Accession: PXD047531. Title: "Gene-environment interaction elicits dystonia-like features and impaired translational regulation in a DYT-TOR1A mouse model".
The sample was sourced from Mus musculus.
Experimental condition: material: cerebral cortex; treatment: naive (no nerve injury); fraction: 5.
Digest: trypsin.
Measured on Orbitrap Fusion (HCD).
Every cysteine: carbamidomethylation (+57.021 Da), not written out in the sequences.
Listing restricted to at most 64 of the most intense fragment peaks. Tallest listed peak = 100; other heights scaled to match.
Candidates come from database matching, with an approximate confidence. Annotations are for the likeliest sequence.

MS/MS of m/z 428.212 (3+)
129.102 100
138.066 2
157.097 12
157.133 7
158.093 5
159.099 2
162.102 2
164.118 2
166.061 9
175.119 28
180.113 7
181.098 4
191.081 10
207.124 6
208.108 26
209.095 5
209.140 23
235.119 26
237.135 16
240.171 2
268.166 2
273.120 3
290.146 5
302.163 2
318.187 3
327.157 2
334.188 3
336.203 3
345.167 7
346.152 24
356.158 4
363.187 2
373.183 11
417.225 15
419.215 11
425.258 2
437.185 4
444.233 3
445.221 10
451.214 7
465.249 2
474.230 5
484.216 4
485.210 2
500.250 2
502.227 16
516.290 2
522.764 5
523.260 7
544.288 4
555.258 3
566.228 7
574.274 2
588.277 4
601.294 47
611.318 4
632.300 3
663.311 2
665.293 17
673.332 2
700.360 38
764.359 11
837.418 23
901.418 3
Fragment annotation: 175.119 [y1], 290.146 [y2], 437.185 [y3], 566.228 [y4], 665.293 [y5], 764.359 [y6], 901.418 [y7], 451.214 [y7 2+], 157.097 [b2], 158.093 [y1-NH3], 273.120 [y2-NH3], 373.183 [y3-CH4SO], 502.227 [y4-CH4SO], 601.294 [y5-CH4SO], 700.360 [y6-CH4SO], 837.418 [y7-CH4SO], 419.215 [y7-CH4SO 2+], 555.258 [y9-NH3 2+], 129.102 [a2], 334.188 [int. PHV], 336.203 [int. HVV], 465.249 [int. HVVE]
Shortlist:
1. GVQPHVVEM(ox)DR	99%
Bonds covered: 8 of 10; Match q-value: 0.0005; Protein: LIM zinc-binding domain-containing Nebulette (Nebl, Q9DC07); Protein's organism: Mus musculus; Neutral mass: 1281.614 Da